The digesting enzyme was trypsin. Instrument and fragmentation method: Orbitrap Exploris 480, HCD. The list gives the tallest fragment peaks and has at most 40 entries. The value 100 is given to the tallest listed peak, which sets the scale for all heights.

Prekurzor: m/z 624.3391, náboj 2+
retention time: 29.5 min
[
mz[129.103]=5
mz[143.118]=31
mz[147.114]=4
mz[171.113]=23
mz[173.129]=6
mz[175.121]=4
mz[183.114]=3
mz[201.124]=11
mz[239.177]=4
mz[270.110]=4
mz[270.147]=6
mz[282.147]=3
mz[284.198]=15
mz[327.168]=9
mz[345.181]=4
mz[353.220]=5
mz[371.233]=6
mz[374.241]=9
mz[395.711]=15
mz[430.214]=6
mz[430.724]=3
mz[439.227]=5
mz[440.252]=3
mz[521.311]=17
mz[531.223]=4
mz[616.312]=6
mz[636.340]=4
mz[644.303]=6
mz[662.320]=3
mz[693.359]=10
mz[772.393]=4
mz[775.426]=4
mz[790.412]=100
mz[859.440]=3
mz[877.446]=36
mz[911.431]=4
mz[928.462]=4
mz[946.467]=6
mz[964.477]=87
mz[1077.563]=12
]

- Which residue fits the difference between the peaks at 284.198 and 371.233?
  Subtraction gives 87.035, which matches the residue mass of serine (S) (87.032).

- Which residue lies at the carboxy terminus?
  Lysine (K)

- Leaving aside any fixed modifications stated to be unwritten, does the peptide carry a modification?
  None to report.

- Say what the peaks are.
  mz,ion
147.114,y1
374.241,y4
521.311,y5
636.340,y6
693.359,y7
790.412,y8
395.711,y8^2
877.446,y9
439.227,y9^2
964.477,y10
1077.563,y11
171.113,b2
284.198,b3
371.233,b4
129.103,y1-18
859.440,y9-18
946.467,y10-18
353.220,b4-18
440.252,b5-18
143.118,a2
173.129,int(IS-28)
183.114,int(IS-18)
201.124,int(IS)
270.110,int(PGD)
531.223,int(PGDFGG)

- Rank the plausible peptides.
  {"GLISSPGDFGGLK": "99%"}

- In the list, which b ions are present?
  b2, b3 and b4.

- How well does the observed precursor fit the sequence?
  The deviation from the calculated m/z of 624.3352 is +6.3 ppm.